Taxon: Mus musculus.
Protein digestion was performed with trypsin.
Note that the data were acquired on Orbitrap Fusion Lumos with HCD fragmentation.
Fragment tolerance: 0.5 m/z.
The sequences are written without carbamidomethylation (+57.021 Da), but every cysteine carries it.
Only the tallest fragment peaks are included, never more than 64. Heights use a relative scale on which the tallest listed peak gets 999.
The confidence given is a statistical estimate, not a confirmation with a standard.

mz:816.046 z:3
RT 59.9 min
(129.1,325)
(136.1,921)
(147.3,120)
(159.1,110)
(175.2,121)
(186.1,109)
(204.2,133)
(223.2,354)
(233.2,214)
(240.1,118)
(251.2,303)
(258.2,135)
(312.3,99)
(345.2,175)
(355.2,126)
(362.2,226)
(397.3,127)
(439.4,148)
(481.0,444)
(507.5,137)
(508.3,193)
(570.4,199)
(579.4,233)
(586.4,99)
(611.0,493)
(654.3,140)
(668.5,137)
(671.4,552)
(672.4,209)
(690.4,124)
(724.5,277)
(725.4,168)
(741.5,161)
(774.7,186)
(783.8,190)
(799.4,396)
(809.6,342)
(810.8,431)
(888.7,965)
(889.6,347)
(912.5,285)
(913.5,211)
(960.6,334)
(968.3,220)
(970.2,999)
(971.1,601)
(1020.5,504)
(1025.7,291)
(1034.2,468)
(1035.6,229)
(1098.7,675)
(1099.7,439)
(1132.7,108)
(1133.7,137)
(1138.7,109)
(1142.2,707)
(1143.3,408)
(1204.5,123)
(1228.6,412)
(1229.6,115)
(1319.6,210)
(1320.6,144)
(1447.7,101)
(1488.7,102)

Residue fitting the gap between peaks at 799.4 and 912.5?
The distance between the peaks is 113.1, which fits the residue mass of leucine or isoleucine (L/I), 113.1.

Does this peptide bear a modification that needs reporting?
No, there is none to report.

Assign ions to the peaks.
| m/z | ion |
|---|---|
| 175.2 | y1 +R |
| 439.4 | y3 +TY |
| 570.4 | y4 +M |
| 671.4 | y5 +T |
| 799.4 | y6 +Q |
| 912.5 | y7 +L |
| 1204.5 | y9 +YE |
| 1319.6 | y10 +D |
| 1447.7 | y11 +K |
| 724.5 | y11++ |
| 809.6 | y13++ +AV |
| 970.2 | y16++ +YSA |
| 1034.2 | y17++ +Q |
| 1098.7 | y18++ +E |
| 1142.2 | y19++ +S |
| 251.2 | b2 +YS |
| 508.3 | b4 +EQ |
| 233.2 | b2-H2O |
| 362.2 | b3-H2O |
| 223.2 | a2 |
| 654.3 | b5-NH3 or y5-NH3 |
| 888.7 | y15++ or b15++ |
| 136.1 | Y immonium |
| 672.4 | y5 isotope |
| 913.5 | y7 isotope |
| 1320.6 | y10 isotope |

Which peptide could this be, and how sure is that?
YSEQYSAAVKDYELQTMTYR
Match confidence: 99%
Other candidates: none found

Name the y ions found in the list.
y1, y3, y4, y5, y6, y7, y9, y10, y11, y13, y16, y17, y18 and y19.